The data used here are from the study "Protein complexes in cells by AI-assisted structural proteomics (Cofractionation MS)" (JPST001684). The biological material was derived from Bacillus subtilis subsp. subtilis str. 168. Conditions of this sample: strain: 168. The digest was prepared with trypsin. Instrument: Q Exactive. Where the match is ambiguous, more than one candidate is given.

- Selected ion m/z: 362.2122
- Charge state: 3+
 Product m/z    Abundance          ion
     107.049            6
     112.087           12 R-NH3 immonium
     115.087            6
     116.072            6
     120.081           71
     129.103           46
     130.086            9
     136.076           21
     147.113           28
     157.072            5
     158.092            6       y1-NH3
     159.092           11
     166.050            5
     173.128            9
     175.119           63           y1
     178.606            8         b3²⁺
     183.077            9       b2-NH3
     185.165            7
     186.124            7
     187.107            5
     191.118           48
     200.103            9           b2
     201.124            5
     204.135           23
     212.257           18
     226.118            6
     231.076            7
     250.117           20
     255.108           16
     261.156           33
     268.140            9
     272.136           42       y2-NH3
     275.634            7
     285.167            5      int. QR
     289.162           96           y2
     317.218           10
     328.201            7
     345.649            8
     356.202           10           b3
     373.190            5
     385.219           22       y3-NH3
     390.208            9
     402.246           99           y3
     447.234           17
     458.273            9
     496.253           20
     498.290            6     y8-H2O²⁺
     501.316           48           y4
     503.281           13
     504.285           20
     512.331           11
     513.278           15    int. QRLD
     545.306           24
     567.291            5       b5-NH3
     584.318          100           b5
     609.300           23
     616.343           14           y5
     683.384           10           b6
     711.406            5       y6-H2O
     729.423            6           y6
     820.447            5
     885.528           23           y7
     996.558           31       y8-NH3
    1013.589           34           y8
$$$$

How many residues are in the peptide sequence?
Its length is 9 residues.

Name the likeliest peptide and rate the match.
{"AQRLDVINR": "secure"}

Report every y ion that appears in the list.
y1, y2, y3, y4, y5, y6, y7 and y8.

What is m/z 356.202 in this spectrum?
m/z 356.202 is b3: the first 3 residues (AQR), charge 1+.

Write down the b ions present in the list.
b2, b3, b5 and b6.